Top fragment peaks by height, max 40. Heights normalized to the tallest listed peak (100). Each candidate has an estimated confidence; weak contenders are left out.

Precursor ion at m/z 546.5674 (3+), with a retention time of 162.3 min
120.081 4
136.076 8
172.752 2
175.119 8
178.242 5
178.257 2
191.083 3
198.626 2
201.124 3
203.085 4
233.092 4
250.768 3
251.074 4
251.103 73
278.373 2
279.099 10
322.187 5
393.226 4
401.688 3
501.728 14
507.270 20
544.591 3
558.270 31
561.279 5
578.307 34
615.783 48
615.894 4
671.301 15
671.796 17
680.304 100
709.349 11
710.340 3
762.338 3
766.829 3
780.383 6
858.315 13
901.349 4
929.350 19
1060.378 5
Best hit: DYEDLAEAMANAFR with a sodium ion in place of a proton (+21.982 Da) (unlocalised), probability 90%
Source protein: V-type proton ATPase catalytic subunit A (vha-13, Q9XW92)
Organism: Caenorhabditis elegans
Precursor neutral mass: 1636.680 Da
Matched peaks: 175.119 y1; 322.187 y2; 393.226 y3; 507.270 y4; 578.307 y5; 709.349 y6; 780.383 y7; 501.728 y9 2+; 558.270 y10 2+; 615.783 y11 2+; 680.304 y12 2+; 279.099 b2; 858.315 b7; 929.350 b8; 561.279 y5-NH3; 671.301 y12-H2O 2+; 671.796 y12-NH3 2+; 251.103 a2; 203.085 int(AM); 120.081 immonium F; 136.076 immonium Y

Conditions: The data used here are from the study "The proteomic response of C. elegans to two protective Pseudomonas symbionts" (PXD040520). The sample was sourced from Caenorhabditis elegans. Experimental condition: material: whole body; genotype: wild type; treatment: Pseudomonas lurida MYb11; time: 12 h post L4 (young adult); medium: peptone-free medium plates. The enzyme used for digestion was trypsin. Fragmentation by HCD; spectra measured on Orbitrap Fusion Lumos.